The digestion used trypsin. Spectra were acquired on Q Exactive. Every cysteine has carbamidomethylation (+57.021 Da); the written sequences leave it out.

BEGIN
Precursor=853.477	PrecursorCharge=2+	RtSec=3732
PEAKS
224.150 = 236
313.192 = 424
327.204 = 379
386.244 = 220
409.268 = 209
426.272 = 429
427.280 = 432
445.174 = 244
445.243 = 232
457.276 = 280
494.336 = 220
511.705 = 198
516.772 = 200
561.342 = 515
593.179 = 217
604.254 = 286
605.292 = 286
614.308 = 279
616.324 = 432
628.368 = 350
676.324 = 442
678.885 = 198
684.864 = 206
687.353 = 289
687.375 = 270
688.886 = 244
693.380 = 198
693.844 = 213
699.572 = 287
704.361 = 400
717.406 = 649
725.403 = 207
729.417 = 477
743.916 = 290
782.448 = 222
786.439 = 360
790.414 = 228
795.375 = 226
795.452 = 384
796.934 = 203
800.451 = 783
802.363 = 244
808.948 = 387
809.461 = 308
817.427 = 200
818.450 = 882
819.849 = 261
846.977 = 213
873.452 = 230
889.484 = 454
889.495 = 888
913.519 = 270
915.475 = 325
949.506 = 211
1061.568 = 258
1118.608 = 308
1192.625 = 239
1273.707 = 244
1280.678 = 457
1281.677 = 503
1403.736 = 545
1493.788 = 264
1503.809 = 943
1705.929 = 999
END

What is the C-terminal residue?
A = alanine.

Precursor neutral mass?
Take the m/z, subtract 1.00728, multiply what remains by 2, and you get 1704.939 Da.

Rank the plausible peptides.
IVGGVYDLATGKVTEIA 0.99

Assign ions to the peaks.
b(4) at 327.20, b(5) at 426.27, b(13)-18^2+ at 628.37, b(14)-18^2+ at 678.89, b(7) at 704.36, y(7) at 717.41, y(16)^2+ at 796.93, y(8)-18 at 800.45, b(16)^2+ at 808.95, y(8) at 818.45, y(9) at 889.50, b(13) at 1273.71, y(12) at 1280.68, y(12) 13C at 1281.68, y(15) at 1493.79, b(15) at 1503.81, precursor at 1705.93

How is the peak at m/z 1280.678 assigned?
The peak at m/z 1280.678 is the ion y(12), which here means the last 12 residues (YDLATGKVTEIA), charge 1+.

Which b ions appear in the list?
b4, b5, b7, b13, b15 and b16.

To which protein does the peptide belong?
Carbonic anhydrase (beta-CA2, Q39590), residues 251 to 267; it is shared, with other genes numbering 3.

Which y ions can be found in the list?
y7, y8, y9, y12, y15 and y16.